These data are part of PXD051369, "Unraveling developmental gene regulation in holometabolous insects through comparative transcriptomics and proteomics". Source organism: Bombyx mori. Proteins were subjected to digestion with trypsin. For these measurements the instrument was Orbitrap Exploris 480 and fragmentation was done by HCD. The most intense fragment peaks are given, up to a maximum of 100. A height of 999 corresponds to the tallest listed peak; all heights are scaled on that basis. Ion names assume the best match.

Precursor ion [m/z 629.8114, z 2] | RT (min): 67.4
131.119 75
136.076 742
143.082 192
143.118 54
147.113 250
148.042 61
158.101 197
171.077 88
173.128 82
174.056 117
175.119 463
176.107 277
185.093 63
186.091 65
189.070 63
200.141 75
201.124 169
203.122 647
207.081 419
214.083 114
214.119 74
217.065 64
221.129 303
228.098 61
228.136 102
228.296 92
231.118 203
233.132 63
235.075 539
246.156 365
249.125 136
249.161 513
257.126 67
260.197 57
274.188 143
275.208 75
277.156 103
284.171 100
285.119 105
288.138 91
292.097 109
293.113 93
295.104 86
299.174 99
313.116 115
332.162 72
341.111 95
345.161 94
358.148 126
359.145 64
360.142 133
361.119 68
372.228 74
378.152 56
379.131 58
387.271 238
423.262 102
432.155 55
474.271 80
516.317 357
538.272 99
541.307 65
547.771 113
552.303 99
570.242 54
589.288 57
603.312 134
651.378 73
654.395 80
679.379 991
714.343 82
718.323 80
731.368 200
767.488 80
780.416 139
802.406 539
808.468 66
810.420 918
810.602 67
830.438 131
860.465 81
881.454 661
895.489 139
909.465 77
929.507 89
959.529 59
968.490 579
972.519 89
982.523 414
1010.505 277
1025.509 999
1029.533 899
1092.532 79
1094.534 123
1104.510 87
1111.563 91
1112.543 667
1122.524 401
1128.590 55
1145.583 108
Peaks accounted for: 147.113 y1+; 260.197 y2+; 423.262 y3+; 552.303 y4+; 651.378 y5+; 780.416 y6+; 909.465 y7+; 1010.505 y8+; 1111.563 y9+; 249.125 b2+; 1094.534 y9-NH3+; 547.771 y9-NH3++; 332.162 b3-H2O+; 221.129 a2+; 136.076 Y immonium
Call: FTTEEVEYIK
Reliability: 0.90
PTMs: none
Mass error: -3.7 ppm
Matched intensity: 13%
Cleavages seen: 9 of 9
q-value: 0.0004
From protein: Myrosinase 1-like (A0A8R2ALE6)
Organism: Bombyx mori
Stretches of unproven order: none
Probable co-eluting peptide: M[Oxidation]SGSAMYELVR [z=2] - 175.119 y1+; 235.075 b2+; 274.188 y2+; 292.097 b3+; 379.131 b4+; 387.271 y3+; 516.317 y4+; 679.379 y5+; 810.420 y6+; 881.454 y7+; 968.490 y8+; 1025.509 y9+; 1112.543 y10+